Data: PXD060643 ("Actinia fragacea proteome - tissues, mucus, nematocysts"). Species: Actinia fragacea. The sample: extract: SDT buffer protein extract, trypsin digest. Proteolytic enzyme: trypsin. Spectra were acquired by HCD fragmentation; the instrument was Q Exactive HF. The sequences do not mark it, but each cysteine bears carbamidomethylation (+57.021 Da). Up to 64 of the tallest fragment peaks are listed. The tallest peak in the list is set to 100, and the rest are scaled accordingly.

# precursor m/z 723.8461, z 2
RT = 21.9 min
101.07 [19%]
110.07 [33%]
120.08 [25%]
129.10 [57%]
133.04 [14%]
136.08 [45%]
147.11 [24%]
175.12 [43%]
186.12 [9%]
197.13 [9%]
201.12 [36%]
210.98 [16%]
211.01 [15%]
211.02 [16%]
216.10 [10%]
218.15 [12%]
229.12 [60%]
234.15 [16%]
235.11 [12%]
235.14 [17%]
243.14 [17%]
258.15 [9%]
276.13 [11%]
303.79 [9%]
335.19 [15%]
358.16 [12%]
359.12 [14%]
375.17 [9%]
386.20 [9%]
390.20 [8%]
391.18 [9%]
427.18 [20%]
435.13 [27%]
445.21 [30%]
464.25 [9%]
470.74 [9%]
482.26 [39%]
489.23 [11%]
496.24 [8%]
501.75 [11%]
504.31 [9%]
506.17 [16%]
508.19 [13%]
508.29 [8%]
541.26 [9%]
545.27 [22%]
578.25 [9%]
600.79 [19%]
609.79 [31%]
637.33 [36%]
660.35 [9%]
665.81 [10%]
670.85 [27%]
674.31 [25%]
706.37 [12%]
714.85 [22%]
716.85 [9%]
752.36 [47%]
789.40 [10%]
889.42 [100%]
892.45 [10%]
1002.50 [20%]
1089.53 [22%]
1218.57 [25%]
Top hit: VEESIHDEYVAR, 99%
Mods: none
Elemental formula: C62H95N17O23
Monoisotopic mass: 1445.6787 Da
Precursor error: -0.7 ppm
Cleavages seen: 9 of 11
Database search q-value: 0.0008
Precursor neutral mass: 1445.678 Da
Peptide ends: one end was not made by the enzyme
Order not fixed by the main ion series: Y9-A11
Interpreted peaks:
y1	175.12
y4	508.29
y5	637.33
y6	752.36
y7	889.42
y7^2	445.21
y8	1002.50
y8^2	501.75
y9	1089.53
y9^2	545.27
y10	1218.57
y10^2	609.79
y11^2	674.31
b2	229.12
b3	358.16
y10-H2O^2	600.79
y11-NH3^2	665.81
b4-H2O	427.18
a2	201.12
precursor-H2O^2	714.85
immonium H	110.07
immonium Y	136.08